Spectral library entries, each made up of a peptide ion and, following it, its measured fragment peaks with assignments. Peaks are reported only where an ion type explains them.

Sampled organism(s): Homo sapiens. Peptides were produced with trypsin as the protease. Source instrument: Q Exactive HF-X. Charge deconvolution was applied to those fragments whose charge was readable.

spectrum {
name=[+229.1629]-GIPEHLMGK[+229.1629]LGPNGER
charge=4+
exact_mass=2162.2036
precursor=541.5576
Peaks
110.072 = 100 <imm. H>;
158.093 = 6 <y1-NH3>;
175.119 = 29 <y1>;
230.171 = 62 <intact tag>;
287.194 = 12 <b1>;
372.282 = 15 <a2>;
400.277 = 47 <b2>;
598.378 = 15 <a4>;
626.373 = 59 <b4>;
629.301 = 6 <y6>;
735.438 = 8 <a5>;
763.432 = 36 <b5>;
1156.667 = 16 <y9>;
1287.707 = 43 <y10>;
1400.792 = 23 <y11>
}
Estimated confidence: 0.99

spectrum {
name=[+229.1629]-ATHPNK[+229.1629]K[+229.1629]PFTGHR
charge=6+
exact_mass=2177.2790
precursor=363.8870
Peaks
110.071 = 55 <imm. H>;
120.081 = 5 <imm. F>;
175.119 = 21 <y1>;
230.171 = 100 <intact tag>;
273.213 = 5 <a1>;
301.208 = 14 <b1>;
312.179 = 5 <y2>;
369.200 = 9 <y3>;
374.261 = 6 <a2>;
384.245 = 5 <b2-H2O>;
402.256 = 20 <b2>;
470.248 = 7 <y4>;
511.320 = 16 <a3>;
539.315 = 13 <b3>;
569.362 = 8 <int PNK[+229.1629]>;
617.316 = 5 <y5>;
714.370 = 7 <y6>;
750.411 = 5 <b5>;
829.568 = 10 <int NK[+229.1629]K[+229.1629]>;
926.621 = 13 <int PNK[+229.1629]K[+229.1629]>;
1436.933 = 8 <a7>;
1464.929 = 9 <b7>
}
Estimated confidence: 0.99